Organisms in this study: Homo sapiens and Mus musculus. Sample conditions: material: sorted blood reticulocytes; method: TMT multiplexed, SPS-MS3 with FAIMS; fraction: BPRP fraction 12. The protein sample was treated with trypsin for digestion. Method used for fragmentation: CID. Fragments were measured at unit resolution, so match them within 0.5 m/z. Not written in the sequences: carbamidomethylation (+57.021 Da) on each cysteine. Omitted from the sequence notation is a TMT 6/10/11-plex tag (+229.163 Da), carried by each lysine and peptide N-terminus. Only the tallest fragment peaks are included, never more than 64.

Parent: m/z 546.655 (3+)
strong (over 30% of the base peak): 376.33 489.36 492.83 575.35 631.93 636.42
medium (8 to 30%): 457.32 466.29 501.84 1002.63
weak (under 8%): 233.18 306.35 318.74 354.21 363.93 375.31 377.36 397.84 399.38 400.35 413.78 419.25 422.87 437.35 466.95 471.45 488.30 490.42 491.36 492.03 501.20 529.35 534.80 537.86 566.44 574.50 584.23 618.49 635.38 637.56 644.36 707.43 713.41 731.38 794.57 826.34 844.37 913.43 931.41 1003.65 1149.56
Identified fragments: 318.74 -> y3++, 376.33 -> y1, 377.36 -> y1 iso1, 397.84 -> y5++, 413.78 -> b6-H2O++, 422.87 -> b6++, 457.32 -> b7-H2O++, 466.29 -> b7++, 489.36 -> y2, 490.42 -> y2 iso1, 492.83 -> b8-H2O++, 501.84 -> b8++, 575.35 -> b9++, 618.49 -> y3-H2O, 631.93 -> b10++, 636.42 -> y3, 637.56 -> y3 iso1, 707.43 -> y4, 731.38 -> b5, 794.57 -> y5, 844.37 -> b6, 913.43 -> b7-H2O, 1002.63 -> b8, 1003.65 -> b8 iso1, 1149.56 -> b9
Top candidate: ADIDSISAFLK [near certain, 99%]
Calculated monoisotopic mass: 1636.9442 Da
Backbone bonds with an ion: 6 of 10
Precursor neutral mass: 1636.943 Da